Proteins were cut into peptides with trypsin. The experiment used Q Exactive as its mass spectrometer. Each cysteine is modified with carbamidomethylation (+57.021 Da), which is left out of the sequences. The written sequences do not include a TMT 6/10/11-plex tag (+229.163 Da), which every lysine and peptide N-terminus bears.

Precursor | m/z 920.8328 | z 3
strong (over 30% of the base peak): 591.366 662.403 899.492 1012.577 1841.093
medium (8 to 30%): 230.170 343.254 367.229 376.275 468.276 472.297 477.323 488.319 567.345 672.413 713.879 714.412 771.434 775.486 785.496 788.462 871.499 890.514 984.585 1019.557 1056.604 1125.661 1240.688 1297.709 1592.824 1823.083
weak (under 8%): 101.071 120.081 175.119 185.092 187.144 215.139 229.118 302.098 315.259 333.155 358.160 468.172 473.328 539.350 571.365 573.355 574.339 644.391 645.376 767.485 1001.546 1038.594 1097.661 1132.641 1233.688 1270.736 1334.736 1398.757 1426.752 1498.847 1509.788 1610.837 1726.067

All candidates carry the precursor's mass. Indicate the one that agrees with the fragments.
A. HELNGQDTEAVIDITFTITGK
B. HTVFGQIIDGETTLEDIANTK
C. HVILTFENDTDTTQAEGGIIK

Answer: B

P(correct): 0.99
Assigned peaks:
b6: 899.492
b7: 1012.577
y4: 662.403
y3: 591.366
cleaved tag: 230.170
b3: 567.345
y1: 376.275
b9: 1240.688
y2: 477.323
y7: 1019.557
y6: 890.514
b8: 1125.661
y5: 775.486
b4: 714.412
a6: 871.499
b5: 771.434
a7: 984.585
b11++: 713.879
b2: 468.276
b1: 367.229
b10: 1297.709
y8: 1132.641
b12-H2O: 1509.788
y4-NH3: 645.376
b13-H2O: 1610.837
y3-NH3: 574.339
int LED: 358.160
a8: 1097.661
b11: 1426.752
int TL: 215.139
y9: 1233.688
int TL-CO: 187.144
int FGQ: 333.155
a11: 1398.757
int DGE: 302.098
a3: 539.350
imm Q: 101.071
imm F: 120.081
y7-H2O: 1001.546
y4-H2O: 644.391
y3-H2O: 573.355
int ID: 229.118
y10: 1334.736